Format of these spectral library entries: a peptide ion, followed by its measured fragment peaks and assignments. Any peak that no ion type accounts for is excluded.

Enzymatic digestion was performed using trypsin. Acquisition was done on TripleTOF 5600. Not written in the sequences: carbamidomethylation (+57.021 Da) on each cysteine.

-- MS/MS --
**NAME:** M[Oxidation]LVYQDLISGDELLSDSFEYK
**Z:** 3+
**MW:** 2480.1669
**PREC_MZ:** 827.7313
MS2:
'875.377' '1.000' <y7>
'988.459' '0.753' <y8>
'992.512' '0.573' <b8>
'879.422' '0.303' <b7>
'310.178' '0.269' <y2>
'1101.545' '0.269' <y9>
'788.345' '0.261' <y6>
'673.329' '0.215' <y5>
'1380.637' '0.199' <b12>
'360.196' '0.184' <b3>
'766.345' '0.176' <b6>
'389.127' '0.153' <SGDE internal>
'1489.651' '0.146' <y13>
'1606.818' '0.100' <b14>
'261.125' '0.090' <b2>
'523.264' '0.088' <b4>
'586.278' '0.075' <y4>
'296.198' '0.064' <b3-CH4SO>
'147.111' '0.062' <y1>
'1079.537' '0.058' <b9>
'1230.599' '0.054' <y10>
'439.211' '0.053' <y3>
'357.176' '0.048' <QDL internal>
'1061.541' '0.048' <b9-H2O>
ID confidence: very high, 99%

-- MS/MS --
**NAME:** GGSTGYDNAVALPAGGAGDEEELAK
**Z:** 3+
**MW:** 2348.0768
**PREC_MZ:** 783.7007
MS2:
'622.295' '1.000' <y13++>
'1243.580' '0.877' <y13>
'1106.509' '0.758' <b12>
'1075.480' '0.694' <y11>
'890.406' '0.556' <y8>
'993.428' '0.431' <b11>
'1146.521' '0.282' <y12>
'1018.466' '0.261' <y10>
'1088.495' '0.166' <b12-H2O>
'678.836' '0.139' <y14++>
'961.450' '0.133' <y9>
'922.403' '0.122' <b10>
'975.413' '0.110' <b11-H2O>
'823.318' '0.102' <b9>
'718.355' '0.099' <y6>
'806.294' '0.088' <b9-NH3>
'218.149' '0.075' <y2>
'354.174' '0.070' <PAGGA internal>
'833.392' '0.068' <y7>
'905.348' '0.062' <b10-NH3>
'589.321' '0.055' <y5>
'805.317' '0.055' <b9-H2O>
'976.399' '0.051' <b11-NH3>
'714.348' '0.049' <y15++>
ID confidence: very high, 99%

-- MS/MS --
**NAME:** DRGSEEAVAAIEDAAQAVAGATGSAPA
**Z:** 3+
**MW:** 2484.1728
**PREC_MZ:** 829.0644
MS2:
'187.108' '1.000' <y2>
'986.454' '0.472' <b10>
'2299.081' '0.414' <b25>
'844.371' '0.347' <b8>
'1684.771' '0.329' <b17>
'915.411' '0.326' <b9>
'2281.074' '0.242' <b25-H2O>
'1099.539' '0.231' <b11>
'745.312' '0.227' <b7>
'1854.882' '0.188' <b19>
'631.304' '0.173' <y8>
'1982.935' '0.167' <b21>
'1783.845' '0.164' <b18>
'702.335' '0.158' <y9>
'1228.593' '0.117' <b12>
'1414.654' '0.113' <b14>
'1485.677' '0.111' <b15>
'550.277' '0.102' <b11++>
'503.247' '0.096' <y6>
'1343.604' '0.090' <b13>
'807.380' '0.083' <b16++>
'258.147' '0.081' <y3>
'674.271' '0.076' <b6>
'458.212' '0.074' <b9++>
'2083.988' '0.074' <b22>
ID confidence: very high, 99%